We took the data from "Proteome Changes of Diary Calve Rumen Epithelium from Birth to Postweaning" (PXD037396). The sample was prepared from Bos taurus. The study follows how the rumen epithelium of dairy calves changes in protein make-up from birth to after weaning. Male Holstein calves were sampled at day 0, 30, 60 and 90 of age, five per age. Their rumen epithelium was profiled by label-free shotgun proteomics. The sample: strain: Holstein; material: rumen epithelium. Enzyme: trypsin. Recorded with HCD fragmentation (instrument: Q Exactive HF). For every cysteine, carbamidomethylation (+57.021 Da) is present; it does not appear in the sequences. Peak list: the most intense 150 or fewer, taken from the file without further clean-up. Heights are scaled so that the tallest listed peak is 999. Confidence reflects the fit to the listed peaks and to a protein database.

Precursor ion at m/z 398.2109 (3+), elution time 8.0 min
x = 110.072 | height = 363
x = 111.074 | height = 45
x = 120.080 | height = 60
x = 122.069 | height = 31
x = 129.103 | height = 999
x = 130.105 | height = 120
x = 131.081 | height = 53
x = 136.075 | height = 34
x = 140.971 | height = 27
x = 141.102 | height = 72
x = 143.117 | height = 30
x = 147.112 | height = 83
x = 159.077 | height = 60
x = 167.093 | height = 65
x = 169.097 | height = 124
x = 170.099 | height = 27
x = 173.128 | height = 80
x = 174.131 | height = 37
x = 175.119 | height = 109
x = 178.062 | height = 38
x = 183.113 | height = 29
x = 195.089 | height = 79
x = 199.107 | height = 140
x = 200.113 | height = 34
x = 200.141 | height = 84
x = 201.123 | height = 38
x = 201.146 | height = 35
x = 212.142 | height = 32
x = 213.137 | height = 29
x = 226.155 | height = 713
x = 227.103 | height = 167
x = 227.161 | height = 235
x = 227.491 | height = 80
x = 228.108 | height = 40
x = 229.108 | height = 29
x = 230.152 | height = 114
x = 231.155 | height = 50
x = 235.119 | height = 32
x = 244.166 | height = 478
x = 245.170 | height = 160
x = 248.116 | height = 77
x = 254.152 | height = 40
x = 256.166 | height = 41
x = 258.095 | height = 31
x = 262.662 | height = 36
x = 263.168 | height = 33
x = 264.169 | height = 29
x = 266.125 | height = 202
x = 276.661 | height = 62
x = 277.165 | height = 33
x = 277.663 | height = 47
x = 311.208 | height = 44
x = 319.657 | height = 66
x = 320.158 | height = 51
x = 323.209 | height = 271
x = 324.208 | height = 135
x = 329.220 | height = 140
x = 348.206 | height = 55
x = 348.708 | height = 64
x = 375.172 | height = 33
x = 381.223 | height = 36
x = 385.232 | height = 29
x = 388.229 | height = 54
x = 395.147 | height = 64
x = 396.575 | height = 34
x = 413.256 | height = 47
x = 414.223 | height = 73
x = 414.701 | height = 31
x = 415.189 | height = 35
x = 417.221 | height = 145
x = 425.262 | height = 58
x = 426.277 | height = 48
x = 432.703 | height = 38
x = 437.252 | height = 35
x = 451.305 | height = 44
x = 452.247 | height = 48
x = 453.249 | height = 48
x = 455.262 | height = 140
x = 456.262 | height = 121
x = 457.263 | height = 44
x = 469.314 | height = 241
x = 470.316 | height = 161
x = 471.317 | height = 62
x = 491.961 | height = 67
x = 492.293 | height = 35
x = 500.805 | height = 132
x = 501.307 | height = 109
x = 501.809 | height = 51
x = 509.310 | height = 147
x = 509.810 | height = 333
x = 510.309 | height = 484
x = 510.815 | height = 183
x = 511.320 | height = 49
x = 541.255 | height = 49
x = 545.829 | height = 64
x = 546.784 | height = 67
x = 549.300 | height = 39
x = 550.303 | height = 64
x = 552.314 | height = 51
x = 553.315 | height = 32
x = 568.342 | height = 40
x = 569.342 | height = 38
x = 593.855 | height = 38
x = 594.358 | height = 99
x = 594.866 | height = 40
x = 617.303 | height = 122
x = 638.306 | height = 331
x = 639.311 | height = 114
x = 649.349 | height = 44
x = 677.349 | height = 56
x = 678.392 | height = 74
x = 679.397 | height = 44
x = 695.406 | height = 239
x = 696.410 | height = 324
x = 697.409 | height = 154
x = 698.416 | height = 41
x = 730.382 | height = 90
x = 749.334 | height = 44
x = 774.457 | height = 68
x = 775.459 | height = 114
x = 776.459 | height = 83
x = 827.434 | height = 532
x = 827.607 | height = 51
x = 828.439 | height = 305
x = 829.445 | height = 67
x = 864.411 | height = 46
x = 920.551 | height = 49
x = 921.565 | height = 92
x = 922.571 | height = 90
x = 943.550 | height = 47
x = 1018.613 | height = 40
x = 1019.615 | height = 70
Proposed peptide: TKVPEPCHPK (confidence 99%)
Formula: C52H85N15O15S
Theoretical neutral mass: 1191.6070 Da
Precursor mass error: +3.2 ppm
Bond coverage: 8 of 9
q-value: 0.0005
Source protein: Small proline-rich protein 3 (SPRR3, Q3ZBS5)
Position in protein: 43-52
Termini: one end was not made by the enzyme
Stretches of unproven order: T1-K2
Peak annotations:
mz,ion
129.10,y1-18
226.16,y2-18
244.17,y2
110.07,imm(H)
638.31,y5
227.16,y2-18 M+1
245.17,y2 M+1
329.22,b3
130.11,y1-18 M+1
639.31,y5 M+1
230.15,b2
147.11,y1
319.66,y5^2+
320.16,y5^2+ M+1
541.26,y4
426.28,b4
864.41,y7
111.07,imm(H) M+1
311.21,b3-18
749.33,y6-18
432.70,y7^2+
381.22,y3
375.17,y6-18^2+
212.14,b2-18